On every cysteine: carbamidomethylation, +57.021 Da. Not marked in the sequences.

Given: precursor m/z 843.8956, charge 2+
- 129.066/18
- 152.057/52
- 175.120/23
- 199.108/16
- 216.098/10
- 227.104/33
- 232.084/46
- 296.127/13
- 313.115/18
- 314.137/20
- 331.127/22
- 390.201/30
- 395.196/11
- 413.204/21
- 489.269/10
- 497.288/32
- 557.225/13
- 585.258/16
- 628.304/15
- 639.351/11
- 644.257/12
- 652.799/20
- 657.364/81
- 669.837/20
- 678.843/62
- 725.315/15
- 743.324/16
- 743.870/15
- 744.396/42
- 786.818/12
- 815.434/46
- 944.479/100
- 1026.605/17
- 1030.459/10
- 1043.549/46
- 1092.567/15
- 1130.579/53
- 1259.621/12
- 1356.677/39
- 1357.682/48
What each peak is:
mz,ion
390.201,y(3) +NEK
489.269,y(4) +V
657.364,y(6) +PA
744.396,y(7) +S
815.434,y(8) +A
944.479,y(9) +E
1043.549,y(10) +V
1130.579,y(11) +S
1259.621,y(12) +E
1356.677,y(13) +P
678.843,y(13)++
129.066,b(2) +AG
216.098,b(3) +S
331.127,b(4) +D
557.225,b(6) +PE
644.257,b(7) +S
743.324,b(8) +V
639.351,y(6)-H2O
669.837,y(13)-H2O++
313.115,b(4)-H2O
725.315,b(8)-H2O
199.108,int. PE-CO
227.104,int. PE
296.127,int. PES-H2O
314.137,int. PES
413.204,int. PESV
1357.682,y(13) isotope
Potential peptides:
1) AGSDPESVEASPAVNEK (prob. 0.99)
Formula: C69H111N19O30
Theoretical neutral mass: 1685.7744 Da
Precursor error: +1.3 ppm
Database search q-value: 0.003
Protein match: Histone-lysine N-methyltransferase SETD5 (SETD5, Q9C0A6)
Protein's organism: Homo sapiens

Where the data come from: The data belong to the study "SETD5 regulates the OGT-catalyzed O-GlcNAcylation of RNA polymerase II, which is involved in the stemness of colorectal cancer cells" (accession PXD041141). Material from Homo sapiens was analysed. Sample conditions: strain: HEK293T; material: cells, anti-FLAG immunoprecipitate (SETD5 gel band); genotype: Flag-SETD5 and OGT overexpression; treatment: Thiamet-G (OGA inhibitor); extract: anti-FLAG immunoprecipitation, in-gel tryptic digest. The peptides result from digestion with trypsin. How were the spectra acquired? On Orbitrap Fusion Lumos, using HCD.